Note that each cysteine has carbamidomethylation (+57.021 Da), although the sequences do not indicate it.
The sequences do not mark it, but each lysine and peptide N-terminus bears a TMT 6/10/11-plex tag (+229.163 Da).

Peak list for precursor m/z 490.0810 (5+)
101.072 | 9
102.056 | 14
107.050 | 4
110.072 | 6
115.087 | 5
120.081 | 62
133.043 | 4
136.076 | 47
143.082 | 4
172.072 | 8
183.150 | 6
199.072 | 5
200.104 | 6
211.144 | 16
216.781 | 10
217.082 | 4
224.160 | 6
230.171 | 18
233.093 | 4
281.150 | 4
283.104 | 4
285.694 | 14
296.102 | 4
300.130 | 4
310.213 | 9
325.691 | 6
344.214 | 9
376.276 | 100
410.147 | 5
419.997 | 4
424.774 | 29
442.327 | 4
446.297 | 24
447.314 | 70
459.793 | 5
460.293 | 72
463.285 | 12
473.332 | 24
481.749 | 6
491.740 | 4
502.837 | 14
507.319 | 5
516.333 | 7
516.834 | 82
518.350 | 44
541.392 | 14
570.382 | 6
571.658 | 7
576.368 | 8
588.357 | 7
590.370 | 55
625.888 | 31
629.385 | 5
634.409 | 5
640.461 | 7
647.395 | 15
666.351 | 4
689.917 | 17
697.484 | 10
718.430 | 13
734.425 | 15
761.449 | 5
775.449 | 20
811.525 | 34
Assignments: imm. Q (101.072), imm. E (102.056), int AA-28 (115.087), imm. F (120.081), imm. Y (136.076), int AA (143.082), int GN (172.072), int SE-18 (199.072), int AQ (200.104), int SE (217.082), y2^2 (224.160), cleaved tag (230.171), int QGN (300.130), y1 (376.276), b3^2 (424.774), y2 (447.314), b4^2 (460.293), b5^2 (516.834), y3 (518.350), b6^2 (590.370), b7^2 (625.888), y4-18 (629.385), y4 (647.395), b8^2 (689.917), b9^2 (718.430), y5 (734.425), b10^2 (775.449)
Peptide: KFNALFAQGNYSEAAK (firm)
Modifications: only the fixed ones
Mass error: +2.5 ppm
Share of listed intensity explained: 70%
Cleavages seen: 13 of 15
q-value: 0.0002
Organism: Rattus norvegicus
Residues whose order the peaks leave open: K1-N3

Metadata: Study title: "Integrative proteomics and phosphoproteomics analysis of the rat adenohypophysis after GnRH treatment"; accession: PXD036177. The sample was taken from Rattus norvegicus. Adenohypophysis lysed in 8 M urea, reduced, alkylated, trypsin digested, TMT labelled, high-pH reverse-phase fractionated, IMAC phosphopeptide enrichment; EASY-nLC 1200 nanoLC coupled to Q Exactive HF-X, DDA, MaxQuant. Protease for the digest: trypsin. Fragmentation | HCD.